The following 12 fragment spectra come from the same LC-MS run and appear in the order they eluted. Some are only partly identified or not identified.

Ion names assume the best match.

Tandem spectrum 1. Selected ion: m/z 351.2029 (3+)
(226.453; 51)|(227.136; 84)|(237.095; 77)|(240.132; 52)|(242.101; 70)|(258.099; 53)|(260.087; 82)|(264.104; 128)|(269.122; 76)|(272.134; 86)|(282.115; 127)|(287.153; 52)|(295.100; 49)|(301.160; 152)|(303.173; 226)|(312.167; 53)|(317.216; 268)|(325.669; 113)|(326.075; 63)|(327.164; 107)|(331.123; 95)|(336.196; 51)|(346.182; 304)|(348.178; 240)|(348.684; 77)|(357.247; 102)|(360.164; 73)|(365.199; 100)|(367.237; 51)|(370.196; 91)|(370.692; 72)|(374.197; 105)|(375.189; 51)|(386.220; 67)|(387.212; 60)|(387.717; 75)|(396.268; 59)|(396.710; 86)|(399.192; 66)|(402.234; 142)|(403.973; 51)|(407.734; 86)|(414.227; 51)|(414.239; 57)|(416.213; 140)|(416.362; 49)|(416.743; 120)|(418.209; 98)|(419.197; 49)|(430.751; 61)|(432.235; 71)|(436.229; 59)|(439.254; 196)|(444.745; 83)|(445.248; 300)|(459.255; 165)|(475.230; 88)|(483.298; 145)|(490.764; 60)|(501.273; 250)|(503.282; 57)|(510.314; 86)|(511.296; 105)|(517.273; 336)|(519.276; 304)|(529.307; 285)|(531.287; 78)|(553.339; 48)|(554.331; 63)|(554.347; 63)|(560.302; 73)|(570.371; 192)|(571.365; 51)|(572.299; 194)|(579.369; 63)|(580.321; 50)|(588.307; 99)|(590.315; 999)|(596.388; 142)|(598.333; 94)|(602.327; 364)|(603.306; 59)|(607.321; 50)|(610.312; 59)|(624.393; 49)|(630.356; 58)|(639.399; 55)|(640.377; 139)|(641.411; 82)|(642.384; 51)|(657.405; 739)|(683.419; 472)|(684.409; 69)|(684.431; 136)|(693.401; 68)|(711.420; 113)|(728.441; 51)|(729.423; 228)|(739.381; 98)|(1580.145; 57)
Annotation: b2-H2O = 264.104, b2 = 282.115, b6++ = 348.178, y3 = 357.247, b7++ = 396.710, b8-NH3++ = 444.745, y5-NH3 = 553.339, y5 = 570.371, y6-H2O = 639.399, y6-NH3 = 640.377, y6 = 657.405
Leading candidate: (cam)-HSLSGRPLK
Estimated probability: 45%
Other possibilities: H(cam)SLSGRPLK, probability 15%
Observed mass: 1050.587 Da

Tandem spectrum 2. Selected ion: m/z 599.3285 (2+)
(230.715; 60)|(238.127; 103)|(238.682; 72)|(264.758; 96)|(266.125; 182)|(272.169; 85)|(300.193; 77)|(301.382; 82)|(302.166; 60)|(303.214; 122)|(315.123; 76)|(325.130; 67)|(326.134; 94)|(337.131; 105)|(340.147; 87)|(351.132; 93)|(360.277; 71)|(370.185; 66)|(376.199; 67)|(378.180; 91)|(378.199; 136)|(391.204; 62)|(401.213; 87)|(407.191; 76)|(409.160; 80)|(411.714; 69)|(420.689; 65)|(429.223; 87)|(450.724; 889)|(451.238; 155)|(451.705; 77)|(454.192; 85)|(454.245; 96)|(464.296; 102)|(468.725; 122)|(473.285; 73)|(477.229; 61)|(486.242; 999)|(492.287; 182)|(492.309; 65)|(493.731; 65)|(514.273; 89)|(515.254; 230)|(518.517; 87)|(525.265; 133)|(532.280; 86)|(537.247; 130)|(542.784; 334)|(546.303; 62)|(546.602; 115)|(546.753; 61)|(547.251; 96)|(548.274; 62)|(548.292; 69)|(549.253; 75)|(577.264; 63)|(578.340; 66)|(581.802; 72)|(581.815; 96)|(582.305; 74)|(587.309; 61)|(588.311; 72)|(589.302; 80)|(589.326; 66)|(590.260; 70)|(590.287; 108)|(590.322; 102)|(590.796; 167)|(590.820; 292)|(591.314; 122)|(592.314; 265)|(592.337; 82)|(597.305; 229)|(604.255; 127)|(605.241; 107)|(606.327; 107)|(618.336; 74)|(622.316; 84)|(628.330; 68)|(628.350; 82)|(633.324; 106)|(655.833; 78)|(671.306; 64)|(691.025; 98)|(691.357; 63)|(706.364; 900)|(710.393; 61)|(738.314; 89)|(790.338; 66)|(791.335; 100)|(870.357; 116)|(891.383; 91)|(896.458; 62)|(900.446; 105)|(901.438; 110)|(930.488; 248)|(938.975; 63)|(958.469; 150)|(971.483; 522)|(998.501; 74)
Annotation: y7++ = 450.724, a4 = 464.296, y8++ = 486.242, b4 = 492.287, y9++ = 542.784, a5 = 578.340, b5-NH3 = 589.302, precursor-H2O++ = 590.322, precursor-NH3++ = 590.820, y5 = 592.314, b5 = 606.327, y6 = 706.364, y7 = 900.446, y8 = 971.483
Leading candidate: ILAH(cam)NNFVGR
Estimated probability: 90%
Observed mass: 1196.642 Da

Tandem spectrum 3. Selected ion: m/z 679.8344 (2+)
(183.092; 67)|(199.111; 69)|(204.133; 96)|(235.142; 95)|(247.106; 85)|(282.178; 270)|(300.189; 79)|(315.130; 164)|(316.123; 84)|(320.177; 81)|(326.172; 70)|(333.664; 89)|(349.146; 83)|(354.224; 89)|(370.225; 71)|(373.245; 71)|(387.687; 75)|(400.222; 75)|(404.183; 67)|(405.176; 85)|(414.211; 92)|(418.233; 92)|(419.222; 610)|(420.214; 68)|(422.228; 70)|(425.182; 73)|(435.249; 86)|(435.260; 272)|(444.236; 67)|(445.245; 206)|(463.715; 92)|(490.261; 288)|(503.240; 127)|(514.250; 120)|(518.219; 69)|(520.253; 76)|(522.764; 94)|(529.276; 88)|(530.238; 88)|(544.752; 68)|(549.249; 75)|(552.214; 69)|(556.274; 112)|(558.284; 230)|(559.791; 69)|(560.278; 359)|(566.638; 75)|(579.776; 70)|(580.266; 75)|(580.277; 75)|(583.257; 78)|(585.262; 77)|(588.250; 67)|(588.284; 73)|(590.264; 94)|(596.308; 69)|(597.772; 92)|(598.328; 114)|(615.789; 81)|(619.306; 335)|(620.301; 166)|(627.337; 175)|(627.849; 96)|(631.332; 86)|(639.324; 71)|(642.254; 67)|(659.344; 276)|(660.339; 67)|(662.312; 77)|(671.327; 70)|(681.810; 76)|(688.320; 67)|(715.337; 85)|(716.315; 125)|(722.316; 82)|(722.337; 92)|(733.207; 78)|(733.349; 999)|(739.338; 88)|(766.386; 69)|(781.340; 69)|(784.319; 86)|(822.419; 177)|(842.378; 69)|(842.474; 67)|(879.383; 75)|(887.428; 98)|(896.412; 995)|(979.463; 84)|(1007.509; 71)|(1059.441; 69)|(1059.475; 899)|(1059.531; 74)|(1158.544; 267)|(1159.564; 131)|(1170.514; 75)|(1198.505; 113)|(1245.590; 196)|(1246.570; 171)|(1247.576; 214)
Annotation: no assignments
Leading candidate: no reliable match
Observed mass: 1357.654 Da

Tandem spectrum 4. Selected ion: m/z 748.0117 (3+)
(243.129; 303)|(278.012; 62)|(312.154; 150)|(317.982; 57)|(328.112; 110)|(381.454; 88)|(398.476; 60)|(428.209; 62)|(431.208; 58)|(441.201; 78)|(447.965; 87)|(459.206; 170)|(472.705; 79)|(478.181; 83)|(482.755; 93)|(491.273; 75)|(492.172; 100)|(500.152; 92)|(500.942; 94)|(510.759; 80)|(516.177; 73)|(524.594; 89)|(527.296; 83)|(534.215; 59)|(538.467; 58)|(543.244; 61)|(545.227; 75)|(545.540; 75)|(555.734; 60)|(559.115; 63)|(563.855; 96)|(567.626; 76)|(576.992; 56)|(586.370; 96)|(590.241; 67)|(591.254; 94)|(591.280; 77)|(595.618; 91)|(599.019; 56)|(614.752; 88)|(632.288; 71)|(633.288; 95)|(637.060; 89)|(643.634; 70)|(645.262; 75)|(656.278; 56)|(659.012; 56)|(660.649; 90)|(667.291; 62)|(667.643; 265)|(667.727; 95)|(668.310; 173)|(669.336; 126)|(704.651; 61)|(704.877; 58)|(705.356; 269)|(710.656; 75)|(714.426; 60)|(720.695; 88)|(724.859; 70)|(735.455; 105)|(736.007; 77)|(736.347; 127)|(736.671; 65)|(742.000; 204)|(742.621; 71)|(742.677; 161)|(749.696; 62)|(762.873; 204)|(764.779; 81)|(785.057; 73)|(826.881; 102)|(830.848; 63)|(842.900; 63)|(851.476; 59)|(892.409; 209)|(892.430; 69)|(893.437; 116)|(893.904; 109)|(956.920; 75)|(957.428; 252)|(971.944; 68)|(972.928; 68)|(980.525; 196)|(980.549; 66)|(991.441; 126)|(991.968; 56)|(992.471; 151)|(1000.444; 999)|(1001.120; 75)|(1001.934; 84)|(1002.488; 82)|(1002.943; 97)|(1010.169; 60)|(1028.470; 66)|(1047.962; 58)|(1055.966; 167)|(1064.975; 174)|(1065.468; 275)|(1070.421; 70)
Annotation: b2 = 243.129, b3-H2O = 312.154, b4-H2O = 441.201, b4 = 459.206, y5 = 586.370, b5 = 590.241, y10++ = 669.336, y6 = 714.426, precursor-H2O+++ = 742.000, y13++ = 826.881, y7 = 851.476, y14++ = 892.409, y15++ = 956.920, y8 = 980.525, y16-H2O++ = 991.441, y16++ = 1000.444, y17-H2O++ = 1055.966, y17++ = 1064.975, y17++ 13C = 1065.468
Leading candidate: LESEMEDAYH(cam)EHQANLLR
Estimated probability: 70%
Observed mass: 2241.013 Da

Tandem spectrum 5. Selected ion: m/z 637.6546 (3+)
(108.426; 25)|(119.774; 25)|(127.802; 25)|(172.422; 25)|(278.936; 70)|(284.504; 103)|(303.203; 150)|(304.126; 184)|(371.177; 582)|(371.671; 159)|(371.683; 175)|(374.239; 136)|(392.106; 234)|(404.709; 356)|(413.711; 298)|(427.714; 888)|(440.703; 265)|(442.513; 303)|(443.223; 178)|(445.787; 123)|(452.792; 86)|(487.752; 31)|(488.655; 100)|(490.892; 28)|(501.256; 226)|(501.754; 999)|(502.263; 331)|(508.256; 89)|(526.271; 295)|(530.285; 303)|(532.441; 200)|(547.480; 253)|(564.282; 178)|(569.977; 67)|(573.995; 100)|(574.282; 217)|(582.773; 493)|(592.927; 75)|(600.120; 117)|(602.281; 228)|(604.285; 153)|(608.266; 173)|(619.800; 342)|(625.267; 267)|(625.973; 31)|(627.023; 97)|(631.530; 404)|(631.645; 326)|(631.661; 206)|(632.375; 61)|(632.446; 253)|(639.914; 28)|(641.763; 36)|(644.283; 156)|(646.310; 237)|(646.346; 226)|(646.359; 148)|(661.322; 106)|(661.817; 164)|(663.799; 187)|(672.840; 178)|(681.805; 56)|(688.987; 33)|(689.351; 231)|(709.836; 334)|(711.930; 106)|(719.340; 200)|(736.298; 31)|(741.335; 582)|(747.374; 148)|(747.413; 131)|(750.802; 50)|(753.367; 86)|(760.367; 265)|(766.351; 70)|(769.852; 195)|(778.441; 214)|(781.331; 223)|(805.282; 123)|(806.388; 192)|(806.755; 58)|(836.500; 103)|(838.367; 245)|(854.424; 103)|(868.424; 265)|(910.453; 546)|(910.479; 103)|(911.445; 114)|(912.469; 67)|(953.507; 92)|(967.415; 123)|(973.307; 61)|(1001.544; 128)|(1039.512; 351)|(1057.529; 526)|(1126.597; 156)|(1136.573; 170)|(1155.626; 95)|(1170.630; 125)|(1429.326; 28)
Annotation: y3 = 303.203, b5++ = 371.177, y4 = 374.239, b6++ = 427.714, b7++ = 501.256, b8++ = 582.773, b4 = 604.285, precursor-H2O+++ = 631.645, y7 = 646.346, b10++ = 661.817, b11-H2O++ = 709.836, b5 = 741.335, y8 = 747.413, b12-H2O++ = 760.367, b6 = 854.424, y9 = 910.453, y10-H2O = 1039.512, y10 = 1057.529, y11 = 1170.630
Leading candidate: (cam)-QRFDHIFYTGNTAVGK
Estimated probability: 55%
Other possibilities: QRFD(cam)HIFYTGNTAVGK, probability 5%
Observed mass: 1909.942 Da

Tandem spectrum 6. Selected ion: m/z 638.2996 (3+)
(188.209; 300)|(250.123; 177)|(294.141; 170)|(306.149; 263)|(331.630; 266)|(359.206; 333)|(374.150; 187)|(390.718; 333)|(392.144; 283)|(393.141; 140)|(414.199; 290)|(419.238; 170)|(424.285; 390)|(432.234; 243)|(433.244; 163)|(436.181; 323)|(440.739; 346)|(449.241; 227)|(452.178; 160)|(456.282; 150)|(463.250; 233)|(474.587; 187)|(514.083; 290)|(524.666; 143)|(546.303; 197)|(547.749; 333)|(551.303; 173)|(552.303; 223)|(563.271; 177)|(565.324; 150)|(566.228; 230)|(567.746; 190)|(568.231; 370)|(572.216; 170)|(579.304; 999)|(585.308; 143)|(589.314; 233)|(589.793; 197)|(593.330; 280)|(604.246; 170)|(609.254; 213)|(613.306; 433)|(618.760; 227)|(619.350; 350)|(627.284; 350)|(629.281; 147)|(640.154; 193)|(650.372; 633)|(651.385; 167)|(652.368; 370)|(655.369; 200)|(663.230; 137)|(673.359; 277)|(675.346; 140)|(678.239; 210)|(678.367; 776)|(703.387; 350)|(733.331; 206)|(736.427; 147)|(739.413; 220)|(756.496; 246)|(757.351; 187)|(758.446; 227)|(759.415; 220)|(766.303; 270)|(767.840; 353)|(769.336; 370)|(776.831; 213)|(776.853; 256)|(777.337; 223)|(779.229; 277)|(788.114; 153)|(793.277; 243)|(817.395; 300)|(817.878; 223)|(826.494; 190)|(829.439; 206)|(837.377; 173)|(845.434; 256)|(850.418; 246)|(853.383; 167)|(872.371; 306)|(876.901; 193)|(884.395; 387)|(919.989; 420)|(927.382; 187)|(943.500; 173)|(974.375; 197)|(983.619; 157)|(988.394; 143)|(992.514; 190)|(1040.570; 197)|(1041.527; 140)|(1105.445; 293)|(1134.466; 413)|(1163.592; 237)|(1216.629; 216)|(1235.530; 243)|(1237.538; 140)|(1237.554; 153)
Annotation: b4 = 432.234, y5 = 563.271, y9++ = 567.746, b5 = 579.304, y10-H2O++ = 609.254, b6 = 678.367, b12++ = 733.331, y6 = 757.351, b13-H2O++ = 767.840, b13++ = 776.853, b14-NH3++ = 817.878, y7 = 872.371, b9 = 1041.527, y9 = 1134.466, y10 = 1235.530
Leading candidate: RGFAFVTFDDH(cam)DSVDK
Estimated probability: 75%
Observed mass: 1911.877 Da

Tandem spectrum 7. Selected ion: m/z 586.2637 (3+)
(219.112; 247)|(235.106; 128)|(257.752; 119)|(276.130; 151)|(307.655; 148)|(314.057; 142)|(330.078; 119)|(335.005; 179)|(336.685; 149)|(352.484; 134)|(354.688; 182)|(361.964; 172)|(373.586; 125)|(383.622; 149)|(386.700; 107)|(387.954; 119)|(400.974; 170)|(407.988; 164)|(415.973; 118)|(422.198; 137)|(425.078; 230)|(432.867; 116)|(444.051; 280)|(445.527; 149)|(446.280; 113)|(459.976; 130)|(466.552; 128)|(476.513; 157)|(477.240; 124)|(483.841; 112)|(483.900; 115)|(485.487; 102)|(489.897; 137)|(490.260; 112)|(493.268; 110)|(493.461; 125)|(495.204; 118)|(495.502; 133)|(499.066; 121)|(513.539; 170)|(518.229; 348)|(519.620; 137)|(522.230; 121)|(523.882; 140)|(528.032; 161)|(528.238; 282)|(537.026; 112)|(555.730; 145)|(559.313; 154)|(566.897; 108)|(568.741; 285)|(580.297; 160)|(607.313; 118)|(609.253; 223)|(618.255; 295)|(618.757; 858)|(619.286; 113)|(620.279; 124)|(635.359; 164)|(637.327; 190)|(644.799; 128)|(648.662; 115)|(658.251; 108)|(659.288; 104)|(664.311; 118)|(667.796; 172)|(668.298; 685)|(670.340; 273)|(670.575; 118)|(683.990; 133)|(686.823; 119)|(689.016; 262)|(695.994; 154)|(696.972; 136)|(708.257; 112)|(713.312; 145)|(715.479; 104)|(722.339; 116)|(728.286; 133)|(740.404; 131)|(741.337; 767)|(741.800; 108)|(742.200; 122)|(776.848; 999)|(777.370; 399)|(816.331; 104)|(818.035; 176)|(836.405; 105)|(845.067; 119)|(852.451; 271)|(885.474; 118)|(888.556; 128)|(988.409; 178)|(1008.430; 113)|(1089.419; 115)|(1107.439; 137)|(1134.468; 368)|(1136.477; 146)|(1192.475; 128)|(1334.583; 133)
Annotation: b3 = 276.130, y10-H2O++ = 609.253, y10++ = 618.255, y5 = 620.279, y11-NH3++ = 659.288, y11++ = 667.796, y12++ = 741.337, y13++ = 776.848, y9 = 1134.468, y11 = 1334.583
Leading candidate: GFAFVTFDDHD(cam)SVDK
Estimated probability: 15%
Other possibilities: GFAFVTFDDH(cam)DSVDK, probability 10%; GFAFVTFDDHDSVD(cam)K, probability 10%
Observed mass: 1755.769 Da

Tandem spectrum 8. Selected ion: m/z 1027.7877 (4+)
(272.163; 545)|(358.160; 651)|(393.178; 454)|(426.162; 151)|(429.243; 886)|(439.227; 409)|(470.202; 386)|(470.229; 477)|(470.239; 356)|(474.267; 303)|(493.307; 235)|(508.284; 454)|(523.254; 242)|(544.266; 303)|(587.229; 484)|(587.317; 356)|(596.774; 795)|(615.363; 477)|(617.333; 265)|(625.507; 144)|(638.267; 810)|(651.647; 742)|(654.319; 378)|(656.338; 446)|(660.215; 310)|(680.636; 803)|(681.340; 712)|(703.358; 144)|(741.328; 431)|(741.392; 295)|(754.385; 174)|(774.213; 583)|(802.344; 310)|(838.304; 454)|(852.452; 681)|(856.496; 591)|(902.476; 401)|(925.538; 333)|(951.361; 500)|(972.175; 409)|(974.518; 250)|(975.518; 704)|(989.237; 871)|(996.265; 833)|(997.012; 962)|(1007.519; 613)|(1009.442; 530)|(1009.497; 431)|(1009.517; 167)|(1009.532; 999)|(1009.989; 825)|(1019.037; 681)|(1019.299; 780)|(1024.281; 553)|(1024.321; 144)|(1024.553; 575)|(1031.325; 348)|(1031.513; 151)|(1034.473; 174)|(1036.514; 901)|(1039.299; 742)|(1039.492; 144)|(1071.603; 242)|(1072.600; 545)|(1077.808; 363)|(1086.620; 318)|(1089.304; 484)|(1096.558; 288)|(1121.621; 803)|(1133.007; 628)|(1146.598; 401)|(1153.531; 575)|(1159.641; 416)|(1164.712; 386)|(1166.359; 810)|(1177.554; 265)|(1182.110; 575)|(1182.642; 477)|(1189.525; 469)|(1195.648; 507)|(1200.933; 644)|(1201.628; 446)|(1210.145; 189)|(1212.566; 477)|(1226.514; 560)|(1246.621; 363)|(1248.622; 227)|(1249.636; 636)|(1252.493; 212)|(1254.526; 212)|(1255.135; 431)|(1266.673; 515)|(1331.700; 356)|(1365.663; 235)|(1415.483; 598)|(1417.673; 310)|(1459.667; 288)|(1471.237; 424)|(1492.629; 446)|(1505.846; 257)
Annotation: no assignments
Leading candidate: unknown
Observed mass: 4107.122 Da

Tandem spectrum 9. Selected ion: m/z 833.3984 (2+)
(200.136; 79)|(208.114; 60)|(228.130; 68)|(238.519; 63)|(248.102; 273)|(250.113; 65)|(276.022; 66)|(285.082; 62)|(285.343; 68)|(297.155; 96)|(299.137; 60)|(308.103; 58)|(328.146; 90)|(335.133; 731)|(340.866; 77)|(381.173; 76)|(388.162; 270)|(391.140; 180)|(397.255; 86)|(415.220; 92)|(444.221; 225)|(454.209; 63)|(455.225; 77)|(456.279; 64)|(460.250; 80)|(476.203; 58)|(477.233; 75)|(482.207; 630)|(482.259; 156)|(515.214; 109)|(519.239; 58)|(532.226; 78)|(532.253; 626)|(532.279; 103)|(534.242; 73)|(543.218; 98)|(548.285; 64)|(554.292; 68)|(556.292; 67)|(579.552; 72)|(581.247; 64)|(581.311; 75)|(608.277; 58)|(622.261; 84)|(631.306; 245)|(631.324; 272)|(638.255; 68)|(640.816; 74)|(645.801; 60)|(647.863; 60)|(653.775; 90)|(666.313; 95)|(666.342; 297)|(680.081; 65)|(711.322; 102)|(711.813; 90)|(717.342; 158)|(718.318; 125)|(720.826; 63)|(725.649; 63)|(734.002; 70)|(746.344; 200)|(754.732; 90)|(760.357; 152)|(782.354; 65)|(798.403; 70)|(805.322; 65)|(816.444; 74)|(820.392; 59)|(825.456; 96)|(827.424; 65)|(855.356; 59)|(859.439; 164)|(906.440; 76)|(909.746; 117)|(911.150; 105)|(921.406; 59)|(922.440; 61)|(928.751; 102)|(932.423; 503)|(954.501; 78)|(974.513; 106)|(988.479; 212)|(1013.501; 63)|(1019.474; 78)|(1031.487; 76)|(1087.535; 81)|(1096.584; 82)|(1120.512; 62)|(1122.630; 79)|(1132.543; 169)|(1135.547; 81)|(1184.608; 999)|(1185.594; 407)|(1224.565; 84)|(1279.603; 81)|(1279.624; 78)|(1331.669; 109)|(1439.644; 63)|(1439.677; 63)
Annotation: b2 = 335.133, a3 = 454.209, b3 = 482.207, y4 = 532.253, y5 = 631.324, y11++ = 666.342, y6 = 760.357, y7 = 859.439, b7 = 906.440, y8 = 988.479, y9 = 1087.535, y10 = 1184.608, y11 = 1331.669
Leading candidate: (cam)-YNFPVEVEVPMER
Estimated probability: 70%
Observed mass: 1664.782 Da

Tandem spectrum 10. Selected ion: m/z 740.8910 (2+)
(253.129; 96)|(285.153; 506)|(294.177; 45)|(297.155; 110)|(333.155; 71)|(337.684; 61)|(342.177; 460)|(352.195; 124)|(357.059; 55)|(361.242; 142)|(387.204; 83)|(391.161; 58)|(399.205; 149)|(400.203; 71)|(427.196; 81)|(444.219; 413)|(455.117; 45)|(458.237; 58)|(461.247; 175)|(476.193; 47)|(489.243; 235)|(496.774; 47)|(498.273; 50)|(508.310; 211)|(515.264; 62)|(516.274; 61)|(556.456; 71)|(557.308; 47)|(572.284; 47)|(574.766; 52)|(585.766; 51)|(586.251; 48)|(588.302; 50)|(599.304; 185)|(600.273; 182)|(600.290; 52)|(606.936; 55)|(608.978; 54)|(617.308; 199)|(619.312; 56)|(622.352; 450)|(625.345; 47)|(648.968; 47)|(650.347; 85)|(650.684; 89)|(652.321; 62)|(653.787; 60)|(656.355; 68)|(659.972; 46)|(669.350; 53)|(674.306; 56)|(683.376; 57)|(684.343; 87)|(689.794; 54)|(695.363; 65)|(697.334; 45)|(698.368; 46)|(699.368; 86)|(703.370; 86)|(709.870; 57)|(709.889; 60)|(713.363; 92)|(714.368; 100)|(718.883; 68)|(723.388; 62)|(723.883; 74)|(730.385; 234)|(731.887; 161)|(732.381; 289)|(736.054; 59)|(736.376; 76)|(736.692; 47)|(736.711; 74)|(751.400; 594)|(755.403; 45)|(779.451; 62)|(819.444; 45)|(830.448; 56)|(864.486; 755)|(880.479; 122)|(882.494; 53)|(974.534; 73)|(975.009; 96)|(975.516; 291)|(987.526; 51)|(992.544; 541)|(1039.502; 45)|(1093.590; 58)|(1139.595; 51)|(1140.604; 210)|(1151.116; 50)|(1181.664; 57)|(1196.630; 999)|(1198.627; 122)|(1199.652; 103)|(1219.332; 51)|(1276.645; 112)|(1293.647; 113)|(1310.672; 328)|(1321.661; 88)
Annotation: b2 = 285.153, int(GFQ) = 333.155, b3 = 342.177, y3 = 361.242, int(ENF) = 391.161, a4 = 461.247, b4 = 489.243, y8++ = 496.774, y4 = 508.310, b5-H2O = 599.304, b5-NH3 = 600.273, b5 = 617.308, y5 = 622.352, b6-NH3 = 713.363, b6 = 730.385, precursor-H2O++ = 731.887, precursor-NH3++ = 732.381, y6 = 751.400, y7 = 864.486, y8-H2O = 974.534, y8-NH3 = 975.516, y8 = 992.544, y9 = 1139.595, y10 = 1196.630, y11-NH3 = 1293.647, y11 = 1310.672
Leading candidate: (cam)-LNGFQLENFTLK
Estimated probability: 70%
Observed mass: 1479.767 Da

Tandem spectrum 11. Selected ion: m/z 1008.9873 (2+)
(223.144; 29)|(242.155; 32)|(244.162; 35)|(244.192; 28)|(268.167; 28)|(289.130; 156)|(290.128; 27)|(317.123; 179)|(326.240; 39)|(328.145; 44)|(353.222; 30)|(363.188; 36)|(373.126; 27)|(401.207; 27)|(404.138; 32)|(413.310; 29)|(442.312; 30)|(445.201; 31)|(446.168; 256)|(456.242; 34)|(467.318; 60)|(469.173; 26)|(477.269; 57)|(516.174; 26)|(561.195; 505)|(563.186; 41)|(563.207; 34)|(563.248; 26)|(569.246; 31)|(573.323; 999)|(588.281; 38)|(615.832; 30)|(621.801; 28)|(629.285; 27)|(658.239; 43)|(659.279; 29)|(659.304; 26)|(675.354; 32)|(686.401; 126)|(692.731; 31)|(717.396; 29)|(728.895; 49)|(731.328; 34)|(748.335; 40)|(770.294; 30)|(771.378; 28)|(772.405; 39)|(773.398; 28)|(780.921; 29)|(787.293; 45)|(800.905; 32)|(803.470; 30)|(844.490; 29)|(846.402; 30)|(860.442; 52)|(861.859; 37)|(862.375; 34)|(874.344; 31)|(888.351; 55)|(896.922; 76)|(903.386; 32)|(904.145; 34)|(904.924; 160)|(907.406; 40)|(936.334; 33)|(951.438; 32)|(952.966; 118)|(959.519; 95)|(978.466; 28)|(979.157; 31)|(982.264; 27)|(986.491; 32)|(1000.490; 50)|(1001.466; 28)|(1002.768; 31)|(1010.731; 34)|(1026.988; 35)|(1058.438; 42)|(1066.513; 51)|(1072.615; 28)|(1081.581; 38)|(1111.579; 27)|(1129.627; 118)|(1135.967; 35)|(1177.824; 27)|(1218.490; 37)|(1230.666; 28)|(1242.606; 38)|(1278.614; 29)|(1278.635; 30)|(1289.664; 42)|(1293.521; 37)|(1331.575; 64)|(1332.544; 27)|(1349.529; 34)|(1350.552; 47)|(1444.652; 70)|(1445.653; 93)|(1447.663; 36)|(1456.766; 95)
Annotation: a2 = 289.130, b2 = 317.123, y3 = 363.188, b3 = 446.168, b4 = 561.195, y5 = 573.323, y11++ = 615.832, b5 = 658.239, y6 = 686.401, y13++ = 728.895, b6 = 787.293, b7 = 888.351, y8 = 959.519, precursor-NH3++ = 1000.490, b9 = 1058.438, y9 = 1072.615, y10 = 1129.627, b10 = 1218.490, y11 = 1230.666, b11 = 1331.575, b12 = 1444.652, b12 13C = 1445.653, y13 = 1456.766
Leading candidate: (cam)-C(cam)VEDPETGLC(cam)LLPLTDK
Estimated probability: 75%
Observed mass: 2015.960 Da

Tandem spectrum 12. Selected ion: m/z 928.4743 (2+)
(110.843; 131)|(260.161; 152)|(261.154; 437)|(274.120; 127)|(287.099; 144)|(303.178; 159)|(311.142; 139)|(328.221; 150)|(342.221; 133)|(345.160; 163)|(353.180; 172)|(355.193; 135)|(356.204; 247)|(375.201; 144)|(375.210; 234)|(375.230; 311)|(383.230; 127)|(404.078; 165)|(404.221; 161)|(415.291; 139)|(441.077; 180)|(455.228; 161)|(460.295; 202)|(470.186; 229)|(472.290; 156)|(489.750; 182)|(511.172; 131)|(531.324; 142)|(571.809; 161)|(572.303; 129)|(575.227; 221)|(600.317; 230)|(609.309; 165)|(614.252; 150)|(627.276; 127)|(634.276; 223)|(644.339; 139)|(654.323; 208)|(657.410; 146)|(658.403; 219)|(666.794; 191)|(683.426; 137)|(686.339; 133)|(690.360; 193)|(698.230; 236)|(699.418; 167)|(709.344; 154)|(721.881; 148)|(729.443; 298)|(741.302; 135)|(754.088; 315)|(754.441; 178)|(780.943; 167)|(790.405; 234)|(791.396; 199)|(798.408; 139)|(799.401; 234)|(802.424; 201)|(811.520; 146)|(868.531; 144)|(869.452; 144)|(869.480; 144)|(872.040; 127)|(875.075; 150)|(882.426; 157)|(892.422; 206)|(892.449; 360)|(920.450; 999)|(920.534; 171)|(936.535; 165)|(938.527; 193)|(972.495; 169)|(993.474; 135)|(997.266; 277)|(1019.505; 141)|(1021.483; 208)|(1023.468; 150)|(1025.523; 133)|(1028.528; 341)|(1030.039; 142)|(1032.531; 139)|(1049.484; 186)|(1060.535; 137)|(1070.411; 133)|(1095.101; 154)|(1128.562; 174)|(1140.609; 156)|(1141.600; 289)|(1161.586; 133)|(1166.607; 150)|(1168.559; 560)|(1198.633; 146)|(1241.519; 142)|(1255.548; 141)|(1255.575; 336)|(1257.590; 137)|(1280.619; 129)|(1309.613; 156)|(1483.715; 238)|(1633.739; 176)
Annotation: y3 = 375.230, y6 = 791.396, y14++ = 798.408, y7 = 892.449, y8 = 1021.483, b11 = 1166.607, y9 = 1168.559, y10 = 1255.575
Leading candidate: LFIGGLSFETTEE(cam)SLR
Estimated probability: 20%
Other possibilities: LFIGGLSFETTE(cam)ESLR, probability 20%
Observed mass: 1854.934 Da

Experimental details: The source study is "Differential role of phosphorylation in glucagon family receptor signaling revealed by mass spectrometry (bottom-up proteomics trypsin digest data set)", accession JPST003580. Material from Homo sapiens was analysed. The sample: strain: FreeStyle 293-F; material: cells; treatment: biotinylated GCGR agonist; dose: 1 µM; time: 10 min. Proteins were digested with trypsin.